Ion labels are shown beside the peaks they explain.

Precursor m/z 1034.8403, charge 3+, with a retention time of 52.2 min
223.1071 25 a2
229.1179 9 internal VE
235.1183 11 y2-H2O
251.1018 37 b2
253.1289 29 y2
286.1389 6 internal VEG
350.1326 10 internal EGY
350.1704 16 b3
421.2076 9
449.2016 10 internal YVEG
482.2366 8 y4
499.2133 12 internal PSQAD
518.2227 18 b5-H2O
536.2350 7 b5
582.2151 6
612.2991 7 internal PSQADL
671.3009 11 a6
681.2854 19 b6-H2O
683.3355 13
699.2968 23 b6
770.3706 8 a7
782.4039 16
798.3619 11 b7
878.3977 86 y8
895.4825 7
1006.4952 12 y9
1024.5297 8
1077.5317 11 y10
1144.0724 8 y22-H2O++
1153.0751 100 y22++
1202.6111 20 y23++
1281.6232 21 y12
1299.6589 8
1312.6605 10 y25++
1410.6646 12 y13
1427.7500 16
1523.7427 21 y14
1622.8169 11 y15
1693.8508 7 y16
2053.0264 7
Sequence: SYVEGYVPSQADLAVLEGFAKPPSDQTPH [0.99]
Mods: none; Protein: Elongation factor 1-beta (NEZAVI_LOCUS13767, A0A9P0HPP7); Observed mass: 3101.499 Da; Specificity: one end was not made by the enzyme

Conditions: Taxon: Nezara viridula. Experimental condition: material: salivary glands; sex and stage: mature female; extract: soluble protein extract, trypsin digest. The peptides come from proteins digested with trypsin. MS used: Q Exactive Plus.